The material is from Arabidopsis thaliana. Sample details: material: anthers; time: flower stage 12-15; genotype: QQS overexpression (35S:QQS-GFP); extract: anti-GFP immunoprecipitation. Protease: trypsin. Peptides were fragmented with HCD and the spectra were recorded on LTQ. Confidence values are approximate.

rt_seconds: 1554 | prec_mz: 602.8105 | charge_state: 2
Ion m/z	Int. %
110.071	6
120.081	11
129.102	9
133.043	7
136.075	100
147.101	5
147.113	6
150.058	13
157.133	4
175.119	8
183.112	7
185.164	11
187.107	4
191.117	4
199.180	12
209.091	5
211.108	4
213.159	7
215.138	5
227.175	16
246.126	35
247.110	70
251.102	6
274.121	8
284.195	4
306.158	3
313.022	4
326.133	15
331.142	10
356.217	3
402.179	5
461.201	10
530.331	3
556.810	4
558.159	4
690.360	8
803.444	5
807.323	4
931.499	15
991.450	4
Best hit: C(cam)LGAIC(cam)GAGVVK [0.99]
Modified residues: carbamidomethylation on C1 and carbamidomethylation on C6; Theoretical neutral mass: 1203.6104 Da; Matched intensity: 24%; Precursor neutral mass: 1203.606 Da
Ions assigned:
| m/z | ion |
|---|---|
| 147.113 | y1 +K |
| 530.331 | y6 |
| 690.360 | y7 +C(cam) |
| 803.444 | y8 +I |
| 931.499 | y10 +GA |
| 274.121 | b2 +C(cam)L |
| 331.142 | b3 +G |
| 402.179 | b4 +A |
| 129.102 | y1-H2O |
| 133.043 | a1 |
| 246.126 | a2 |